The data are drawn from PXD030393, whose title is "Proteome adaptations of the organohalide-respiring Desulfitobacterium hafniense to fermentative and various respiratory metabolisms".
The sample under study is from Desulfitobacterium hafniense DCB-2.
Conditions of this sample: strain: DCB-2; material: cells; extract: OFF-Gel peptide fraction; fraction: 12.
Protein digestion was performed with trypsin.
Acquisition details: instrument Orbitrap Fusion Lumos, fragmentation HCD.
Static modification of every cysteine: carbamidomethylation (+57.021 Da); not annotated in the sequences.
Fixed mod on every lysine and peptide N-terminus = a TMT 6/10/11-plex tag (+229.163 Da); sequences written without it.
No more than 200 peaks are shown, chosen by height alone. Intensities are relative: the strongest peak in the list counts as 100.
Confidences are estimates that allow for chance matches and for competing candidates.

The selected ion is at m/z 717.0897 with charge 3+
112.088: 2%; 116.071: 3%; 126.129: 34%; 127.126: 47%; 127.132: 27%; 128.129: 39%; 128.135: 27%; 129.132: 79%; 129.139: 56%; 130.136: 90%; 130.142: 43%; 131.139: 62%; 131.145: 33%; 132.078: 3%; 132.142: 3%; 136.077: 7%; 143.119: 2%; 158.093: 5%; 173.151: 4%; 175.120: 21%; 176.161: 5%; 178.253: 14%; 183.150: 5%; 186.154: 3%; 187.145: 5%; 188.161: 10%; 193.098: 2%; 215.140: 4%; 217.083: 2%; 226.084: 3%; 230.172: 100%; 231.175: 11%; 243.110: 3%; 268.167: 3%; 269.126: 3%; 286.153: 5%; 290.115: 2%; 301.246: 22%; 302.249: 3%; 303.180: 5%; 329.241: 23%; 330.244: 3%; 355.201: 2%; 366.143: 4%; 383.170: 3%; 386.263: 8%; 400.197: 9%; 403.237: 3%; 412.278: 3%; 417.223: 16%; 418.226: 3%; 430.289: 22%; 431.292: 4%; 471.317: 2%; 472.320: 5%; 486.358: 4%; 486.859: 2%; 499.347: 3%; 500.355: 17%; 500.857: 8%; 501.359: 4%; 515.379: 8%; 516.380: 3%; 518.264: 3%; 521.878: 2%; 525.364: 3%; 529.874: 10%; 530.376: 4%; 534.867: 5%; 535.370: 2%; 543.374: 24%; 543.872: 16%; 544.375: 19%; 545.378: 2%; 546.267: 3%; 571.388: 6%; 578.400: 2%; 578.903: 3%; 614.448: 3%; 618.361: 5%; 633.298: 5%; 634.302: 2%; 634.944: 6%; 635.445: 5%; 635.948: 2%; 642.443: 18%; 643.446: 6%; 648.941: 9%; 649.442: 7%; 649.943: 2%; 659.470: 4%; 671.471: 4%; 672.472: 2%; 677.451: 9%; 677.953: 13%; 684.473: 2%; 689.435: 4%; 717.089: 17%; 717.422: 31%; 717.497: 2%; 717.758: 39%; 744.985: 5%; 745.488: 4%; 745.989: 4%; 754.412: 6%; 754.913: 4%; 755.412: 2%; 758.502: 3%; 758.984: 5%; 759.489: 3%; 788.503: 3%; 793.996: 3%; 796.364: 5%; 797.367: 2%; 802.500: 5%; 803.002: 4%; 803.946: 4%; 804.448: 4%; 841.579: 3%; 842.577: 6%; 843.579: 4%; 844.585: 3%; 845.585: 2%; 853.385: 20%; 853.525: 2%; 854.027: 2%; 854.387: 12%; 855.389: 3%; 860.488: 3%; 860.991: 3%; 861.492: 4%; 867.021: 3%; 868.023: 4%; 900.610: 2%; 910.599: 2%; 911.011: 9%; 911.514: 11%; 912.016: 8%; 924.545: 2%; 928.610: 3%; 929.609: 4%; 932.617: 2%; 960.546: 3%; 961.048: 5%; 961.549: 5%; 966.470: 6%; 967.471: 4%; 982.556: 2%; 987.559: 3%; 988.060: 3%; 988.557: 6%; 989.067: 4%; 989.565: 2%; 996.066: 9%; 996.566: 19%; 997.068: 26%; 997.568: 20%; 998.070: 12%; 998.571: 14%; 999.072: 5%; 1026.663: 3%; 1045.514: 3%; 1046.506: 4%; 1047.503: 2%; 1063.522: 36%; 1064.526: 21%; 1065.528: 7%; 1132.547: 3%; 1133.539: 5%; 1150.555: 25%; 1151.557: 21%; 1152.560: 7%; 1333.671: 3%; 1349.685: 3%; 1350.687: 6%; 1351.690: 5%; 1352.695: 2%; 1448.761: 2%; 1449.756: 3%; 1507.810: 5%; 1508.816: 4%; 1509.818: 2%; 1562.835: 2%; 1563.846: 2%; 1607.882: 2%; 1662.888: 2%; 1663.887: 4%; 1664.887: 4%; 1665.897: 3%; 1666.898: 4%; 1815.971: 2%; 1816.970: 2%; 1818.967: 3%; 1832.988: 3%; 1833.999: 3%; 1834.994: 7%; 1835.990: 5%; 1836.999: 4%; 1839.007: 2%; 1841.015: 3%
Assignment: VTLVKSPIGYSENQR
Probability correct: 0.99
Calculated monoisotopic mass: 2148.2308 Da; Mass error: +7.6 ppm; Matched intensity: 74%; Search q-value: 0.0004; Source protein: Large ribosomal subunit protein uL30 (rpmD, B8G1Y4); Residues: 5-19; Measured neutral mass: 2148.247 Da; Order taken from the database: none
Peaks accounted for: imm(R-17) (112.09); reporter (126.13); reporter (127.13); reporter (127.13); reporter (128.13); reporter (128.14); reporter (129.13); reporter (129.14); reporter (130.14); reporter (130.14); reporter (131.14); reporter (131.15); reporter isotope (132.14); imm(Y) (136.08); y(1)-17 (158.09); y(1) (175.12); internal TL-28 (187.15); internal TL (215.14); internal SE (217.08); tag ion (230.17); tag ion isotope (231.18); internal NQ (243.11); internal PIG (268.17); y(2)-17 (286.15); a(1) (301.25); a(1) isotope (302.25); y(2) (303.18); b(1) (329.24); b(1) isotope (330.24); internal SPIG (355.20); y(3)-17 (400.20); b(2)-18 (412.28); y(3) (417.22); y(3) isotope (418.23); b(2) (430.29); b(2) isotope (431.29); b(5)^2 (500.36); b(5)^2 isotope (500.86); b(5)^2 2nd isotope (501.36); a(3) (515.38); a(3) isotope (516.38); internal PIGYS (518.26); b(3)-18 (525.36); b(6)-18^2 (534.87); b(6)-18^2 isotope (535.37); b(3) (543.37); y(4) (546.27); a(4) (614.45); y(5) (633.30); y(5) isotope (634.30); b(4) (642.44); b(4) isotope (643.45); b(8)^2 (648.94); b(8)^2 isotope (649.44); b(8)^2 2nd isotope (649.94); internal TLVK (671.47); internal TLVK isotope (672.47); b(9)^2 (677.45); b(9)^2 isotope (677.95); precursor^3 (717.09); precursor^3 isotope (717.42); precursor^3 2nd isotope (717.76); y(11)^2 (754.41); y(11)^2 isotope (754.91); y(11)^2 2nd isotope (755.41); b(10)^2 (758.98); b(10)^2 isotope (759.49); y(6) (796.36); y(6) isotope (797.37); b(11)^2 (802.50); b(11)^2 isotope (803.00); y(12)^2 (803.95); y(12)^2 isotope (804.45); y(7) (853.39); y(7) isotope (854.39); y(7) 2nd isotope (855.39); y(13)^2 (860.49); y(13)^2 isotope (860.99); y(13)^2 2nd isotope (861.49); b(12)^2 (867.02); y(14)^2 (911.01); y(14)^2 isotope (911.51); y(14)^2 2nd isotope (912.02); y(8) (966.47); y(8) isotope (967.47); y(9)-18 (1045.51); y(9)-17 (1046.51); y(9)-17 isotope (1047.50); y(9) (1063.52); y(9) isotope (1064.53); y(9) 2nd isotope (1065.53); y(10)-18 (1132.55); y(10)-17 (1133.54); y(10) (1150.56); y(10) isotope (1151.56); y(10) 2nd isotope (1152.56); y(11) (1507.81); y(11) isotope (1508.82); y(11) 2nd isotope (1509.82)